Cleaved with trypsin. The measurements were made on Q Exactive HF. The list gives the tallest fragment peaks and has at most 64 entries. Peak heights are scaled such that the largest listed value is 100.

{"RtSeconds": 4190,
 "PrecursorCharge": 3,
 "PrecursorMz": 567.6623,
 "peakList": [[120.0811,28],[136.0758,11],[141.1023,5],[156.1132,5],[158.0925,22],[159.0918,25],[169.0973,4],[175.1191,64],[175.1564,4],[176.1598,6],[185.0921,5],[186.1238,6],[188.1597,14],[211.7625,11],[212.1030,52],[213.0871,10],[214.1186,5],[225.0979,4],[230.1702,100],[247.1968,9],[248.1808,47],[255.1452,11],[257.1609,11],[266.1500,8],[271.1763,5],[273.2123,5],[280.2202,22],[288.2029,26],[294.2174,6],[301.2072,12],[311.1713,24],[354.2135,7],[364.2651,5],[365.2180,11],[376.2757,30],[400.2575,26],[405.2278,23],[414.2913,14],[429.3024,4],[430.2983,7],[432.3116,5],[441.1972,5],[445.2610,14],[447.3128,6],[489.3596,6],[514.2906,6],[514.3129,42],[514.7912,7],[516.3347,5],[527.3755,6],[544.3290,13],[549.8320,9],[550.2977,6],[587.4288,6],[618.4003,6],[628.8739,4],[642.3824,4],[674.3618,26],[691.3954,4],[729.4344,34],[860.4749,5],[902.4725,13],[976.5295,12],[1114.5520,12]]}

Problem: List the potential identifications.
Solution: (+229.16)-K(+229.16)PDIDAWELR, probability 99%

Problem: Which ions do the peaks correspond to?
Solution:
- 158.0925: y_1-NH3
- 159.0918: immonium W
- 175.1191: y_1
- 230.1702: intact tag
- 271.1763: y_2-NH3
- 288.2029: y_2
- 294.2174: b_1++
- 400.2575: b_3++
- 441.1972: internal-PDID
- 514.3129: b_5++
- 549.8320: b_6++
- 587.4288: b_1
- 674.3618: y_5
- 902.4725: y_7
- 1114.5520: y_9